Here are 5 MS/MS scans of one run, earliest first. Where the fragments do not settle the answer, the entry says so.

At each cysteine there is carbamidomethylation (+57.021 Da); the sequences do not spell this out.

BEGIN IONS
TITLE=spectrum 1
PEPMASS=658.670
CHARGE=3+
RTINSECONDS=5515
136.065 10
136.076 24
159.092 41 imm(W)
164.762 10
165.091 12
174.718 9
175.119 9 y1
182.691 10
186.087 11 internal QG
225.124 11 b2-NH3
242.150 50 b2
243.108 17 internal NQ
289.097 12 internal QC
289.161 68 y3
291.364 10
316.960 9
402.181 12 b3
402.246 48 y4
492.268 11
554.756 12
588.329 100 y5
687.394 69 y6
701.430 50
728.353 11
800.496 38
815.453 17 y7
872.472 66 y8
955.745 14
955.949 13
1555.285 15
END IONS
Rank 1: IQCSVSALNQGQVWIGGR via the M+1 peak
Reliability: likely
Alternative assignments: IQCSVSALN[Deamidated]QGQVWIGGR - long shot; IQCSVSALNQ[Deamidated]GQVWIGGR - long shot

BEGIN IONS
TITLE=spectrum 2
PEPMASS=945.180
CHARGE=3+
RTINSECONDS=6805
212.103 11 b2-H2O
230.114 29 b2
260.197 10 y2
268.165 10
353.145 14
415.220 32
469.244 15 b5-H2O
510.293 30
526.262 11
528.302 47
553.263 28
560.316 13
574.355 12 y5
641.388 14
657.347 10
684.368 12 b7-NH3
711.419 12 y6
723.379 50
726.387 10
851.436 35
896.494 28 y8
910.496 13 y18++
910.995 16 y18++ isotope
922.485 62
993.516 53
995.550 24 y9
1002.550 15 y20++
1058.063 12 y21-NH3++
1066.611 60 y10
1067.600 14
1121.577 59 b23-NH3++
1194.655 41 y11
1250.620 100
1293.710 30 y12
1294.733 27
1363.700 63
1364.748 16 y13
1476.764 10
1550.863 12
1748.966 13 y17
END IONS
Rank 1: QTASVTLQAIAAQNAAVQAVNAHSNILK via the M+1 peak
Reliability: likely
Alternative assignments: QTASVTLQ[Deamidated]AIAAQNAAVQAVNAHSNILK - long shot

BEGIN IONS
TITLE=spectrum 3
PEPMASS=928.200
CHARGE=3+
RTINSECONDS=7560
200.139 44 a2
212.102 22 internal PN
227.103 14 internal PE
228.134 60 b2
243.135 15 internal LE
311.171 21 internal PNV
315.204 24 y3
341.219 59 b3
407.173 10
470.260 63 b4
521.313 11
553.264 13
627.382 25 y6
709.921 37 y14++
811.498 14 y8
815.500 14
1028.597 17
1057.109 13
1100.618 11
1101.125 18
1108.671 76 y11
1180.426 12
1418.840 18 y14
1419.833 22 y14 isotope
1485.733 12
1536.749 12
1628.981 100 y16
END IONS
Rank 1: NLLEISGPETVPLPNVPSIALPSKPAK via the M+1 peak
Reliability: very likely
Share of listed intensity explained: 81%; Stretches of unproven order: N1-L2, I5-V11, P12-L13, P14-V16, P17-I19, A20-L21, P22-K24, P25-K27

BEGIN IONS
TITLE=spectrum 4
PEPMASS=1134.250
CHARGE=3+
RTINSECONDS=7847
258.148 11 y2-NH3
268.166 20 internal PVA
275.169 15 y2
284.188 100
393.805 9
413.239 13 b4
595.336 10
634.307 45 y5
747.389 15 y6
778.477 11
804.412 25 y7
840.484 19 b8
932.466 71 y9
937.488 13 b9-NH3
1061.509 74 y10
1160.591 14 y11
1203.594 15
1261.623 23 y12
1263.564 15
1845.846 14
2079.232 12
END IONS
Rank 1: LVAEVSLQNPLPVALEGCTFTVEGAGLTEEQK via the M+1 peak
Reliability: very likely
Share of listed intensity explained: 66%; Stretches of unproven order: L1-E4, V5-Q8, N9-F20, G24-A25, T28-E30, Q31-K32

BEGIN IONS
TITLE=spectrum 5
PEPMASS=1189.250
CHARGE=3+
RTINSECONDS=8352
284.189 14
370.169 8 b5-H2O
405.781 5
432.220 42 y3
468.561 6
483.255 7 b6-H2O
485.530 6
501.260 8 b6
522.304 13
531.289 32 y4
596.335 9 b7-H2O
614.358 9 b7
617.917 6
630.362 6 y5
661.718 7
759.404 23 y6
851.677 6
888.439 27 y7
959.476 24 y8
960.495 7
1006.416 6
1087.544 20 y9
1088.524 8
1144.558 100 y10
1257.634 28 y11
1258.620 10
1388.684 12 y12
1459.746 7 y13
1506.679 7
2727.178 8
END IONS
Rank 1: ASGATILSTLANLEGEETFEAAMLGQAEEVVQER via the M+1 peak
Reliability: likely
Alternative assignments: ASGATILSTLAN[Deamidated]LEGEETFEAAMLGQAEEVVQER - long shot
The 1 Da shift has two readings: isotope or deamidation.

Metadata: Source species: Homo sapiens. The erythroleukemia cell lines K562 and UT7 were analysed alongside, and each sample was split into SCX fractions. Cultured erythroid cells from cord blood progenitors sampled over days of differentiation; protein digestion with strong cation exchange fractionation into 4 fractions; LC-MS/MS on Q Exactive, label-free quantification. Sample details: material: cord blood-derived erythroid cells; fraction: SCX fraction 4; method: Q Exactive, label-free. Digestion was done with trypsin. The fragmentation method was HCD.